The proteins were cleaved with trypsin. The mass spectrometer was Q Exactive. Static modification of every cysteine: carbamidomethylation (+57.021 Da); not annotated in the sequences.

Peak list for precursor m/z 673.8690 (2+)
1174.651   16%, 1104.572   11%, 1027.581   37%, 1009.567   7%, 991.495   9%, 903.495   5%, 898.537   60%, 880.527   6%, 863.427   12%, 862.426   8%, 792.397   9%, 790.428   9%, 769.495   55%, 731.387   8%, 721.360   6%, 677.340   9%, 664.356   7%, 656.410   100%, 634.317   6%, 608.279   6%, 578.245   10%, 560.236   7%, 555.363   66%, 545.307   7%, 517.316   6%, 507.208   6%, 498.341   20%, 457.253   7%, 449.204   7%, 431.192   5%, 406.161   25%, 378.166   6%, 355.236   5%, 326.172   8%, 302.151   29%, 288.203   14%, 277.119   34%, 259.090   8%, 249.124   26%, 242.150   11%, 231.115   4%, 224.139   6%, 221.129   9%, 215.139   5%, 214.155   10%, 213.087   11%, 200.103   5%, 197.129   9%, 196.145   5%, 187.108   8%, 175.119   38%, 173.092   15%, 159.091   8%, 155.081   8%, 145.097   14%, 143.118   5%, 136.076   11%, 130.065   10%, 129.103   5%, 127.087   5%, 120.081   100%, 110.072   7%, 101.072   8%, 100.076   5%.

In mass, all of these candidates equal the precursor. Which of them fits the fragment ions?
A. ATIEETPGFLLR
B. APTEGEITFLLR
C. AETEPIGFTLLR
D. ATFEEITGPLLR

Best fit: D
Matched b and y fragment ions: 4 for A, 2 for B, 2 for C and 12 for D.

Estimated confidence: 0.99
Fragment ions:
* 120.081 = immonium F
* 656.410 = y6
* 555.363 = y5
* 898.537 = y8
* 769.495 = y7
* 175.119 = y1
* 1027.581 = y9
* 277.119 = int(FE)
* 302.151 = b3-18
* 249.124 = int(TF)
* 406.161 = int(FEE)
* 498.341 = y4
* 1174.651 = y10
* 173.092 = b2
* 145.097 = a2
* 288.203 = y2
* 578.245 = b5
* 197.129 = int(IT-18)
* 221.129 = int(TF-28)
* 155.081 = b2-18
* 259.090 = int(EE)
* 449.204 = b4
* 560.236 = b5-18
* 1009.567 = y9-18
* 880.527 = y8-18
* 507.208 = int(TFEE)
* 378.166 = int(TFE)
* 431.192 = b4-18
* 215.139 = int(IT)
* 231.115 = int(TF-18)
Probably mixed in: HLADNGLAPDLILCSAALR (3+), giving b6 608.279, y6 677.340, b7 721.360, y7 790.428, b8 792.397